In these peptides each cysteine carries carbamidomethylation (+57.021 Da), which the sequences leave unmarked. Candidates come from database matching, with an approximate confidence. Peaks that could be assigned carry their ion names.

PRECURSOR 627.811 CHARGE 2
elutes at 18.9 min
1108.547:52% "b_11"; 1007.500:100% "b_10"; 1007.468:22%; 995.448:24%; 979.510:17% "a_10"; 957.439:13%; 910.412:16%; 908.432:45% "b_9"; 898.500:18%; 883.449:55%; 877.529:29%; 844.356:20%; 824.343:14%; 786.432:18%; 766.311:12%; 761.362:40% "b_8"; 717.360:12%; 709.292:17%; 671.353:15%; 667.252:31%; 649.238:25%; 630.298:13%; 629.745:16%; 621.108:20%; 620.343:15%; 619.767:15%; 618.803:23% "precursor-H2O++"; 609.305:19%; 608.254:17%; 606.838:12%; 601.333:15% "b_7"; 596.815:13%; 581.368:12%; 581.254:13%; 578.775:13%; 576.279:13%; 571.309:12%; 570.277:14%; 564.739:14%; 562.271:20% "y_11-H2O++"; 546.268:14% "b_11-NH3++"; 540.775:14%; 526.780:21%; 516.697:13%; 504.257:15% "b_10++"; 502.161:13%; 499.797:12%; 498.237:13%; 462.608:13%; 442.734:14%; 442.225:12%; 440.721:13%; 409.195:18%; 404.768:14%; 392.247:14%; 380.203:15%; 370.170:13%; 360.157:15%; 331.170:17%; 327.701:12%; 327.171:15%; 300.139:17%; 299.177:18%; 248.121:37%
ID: LKSAGGSCFVTQ - 90%
Molecular formula: C53H87N15O18S | Theoretical neutral mass: 1253.6074 Da | Bonds covered: 5 of 11 | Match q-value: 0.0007 | Protein match: SPOR domain-containing protein (BruAb1_0890, Q57DM9) | Position in protein: 979-990 | Measured neutral mass: 1253.607 Da

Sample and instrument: The sample was prepared from Brucella abortus. The study characterises Mpc, a lipid transport complex with homology to the Mla and Pqi systems, in Brucella abortus, looking at its roles in envelope stress tolerance, macrophage survival and outer membrane vesicle lipid composition. This proteomics dataset is a Strep-tag pull-down of MpcA from a strain carrying chromosomal MpcA-StrepTag, used to identify its interaction partners. Experimental condition: material: cell lysate; extract: Strep-tag affinity pull-down of MpcA (MagStrep XT beads). Peptides were generated by digestion with trypsin. The instrument used was timsTOF Pro.